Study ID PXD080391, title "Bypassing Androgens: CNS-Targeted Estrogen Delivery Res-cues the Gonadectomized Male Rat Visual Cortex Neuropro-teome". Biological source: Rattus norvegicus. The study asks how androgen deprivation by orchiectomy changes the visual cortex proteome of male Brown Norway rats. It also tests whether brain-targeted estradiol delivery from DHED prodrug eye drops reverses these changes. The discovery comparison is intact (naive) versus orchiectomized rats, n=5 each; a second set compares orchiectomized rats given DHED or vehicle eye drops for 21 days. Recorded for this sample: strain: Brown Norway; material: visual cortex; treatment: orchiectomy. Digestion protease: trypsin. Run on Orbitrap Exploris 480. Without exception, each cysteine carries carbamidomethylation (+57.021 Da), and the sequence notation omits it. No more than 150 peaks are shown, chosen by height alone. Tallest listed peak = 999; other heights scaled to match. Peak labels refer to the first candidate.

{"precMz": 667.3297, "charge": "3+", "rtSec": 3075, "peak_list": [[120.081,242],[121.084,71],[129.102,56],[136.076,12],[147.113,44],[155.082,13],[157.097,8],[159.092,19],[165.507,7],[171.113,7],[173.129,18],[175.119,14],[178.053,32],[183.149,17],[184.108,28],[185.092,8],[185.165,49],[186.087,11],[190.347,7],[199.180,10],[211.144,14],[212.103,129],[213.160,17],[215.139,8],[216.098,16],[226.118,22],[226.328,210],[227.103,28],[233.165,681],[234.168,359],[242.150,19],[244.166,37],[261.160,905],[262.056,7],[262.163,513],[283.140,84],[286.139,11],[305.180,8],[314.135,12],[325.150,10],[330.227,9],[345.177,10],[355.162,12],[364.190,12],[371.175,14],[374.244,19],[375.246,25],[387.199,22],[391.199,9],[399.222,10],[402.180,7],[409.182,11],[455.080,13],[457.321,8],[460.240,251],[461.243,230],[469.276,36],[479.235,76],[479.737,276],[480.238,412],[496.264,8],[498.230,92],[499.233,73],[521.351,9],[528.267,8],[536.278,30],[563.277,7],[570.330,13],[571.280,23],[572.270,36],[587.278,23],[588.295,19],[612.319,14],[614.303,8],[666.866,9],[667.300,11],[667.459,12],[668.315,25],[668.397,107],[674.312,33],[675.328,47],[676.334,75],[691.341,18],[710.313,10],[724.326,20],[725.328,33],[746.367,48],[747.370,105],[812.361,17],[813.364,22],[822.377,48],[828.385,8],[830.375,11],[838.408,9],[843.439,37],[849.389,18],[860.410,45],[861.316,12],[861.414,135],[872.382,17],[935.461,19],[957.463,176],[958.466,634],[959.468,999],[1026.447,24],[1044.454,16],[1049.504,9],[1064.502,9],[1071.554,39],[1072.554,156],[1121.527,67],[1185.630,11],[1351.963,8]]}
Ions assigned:
- y(1), 147.113
- y(2), 244.166
- y(4), 469.276
- y(5), 570.330
- y(7), 843.439
- b(5), 587.278
- b(6), 674.312
- b(8), 828.385
- b(10), 1044.454
- y(1)-H2O, 129.102
- b(10)-H2O, 1026.447
- immonium W, 159.092
Assignment: RSEVDSPGESLSWTPQPK, probability 90%
Modifications: none
Molecular formula: C86H134N24O31
Matched intensity: 4%
Cleavages seen: 9 of 17
Likely co-fragmented peptide: FLIPNASQPESK, 2+, precursor 665.85. Ions: b(2) 261.160, b(3) 374.244, y(4) 460.240, y(5) 588.295, y(6) 675.328, y(7) 746.367, y(8) 860.410, y(9) 957.463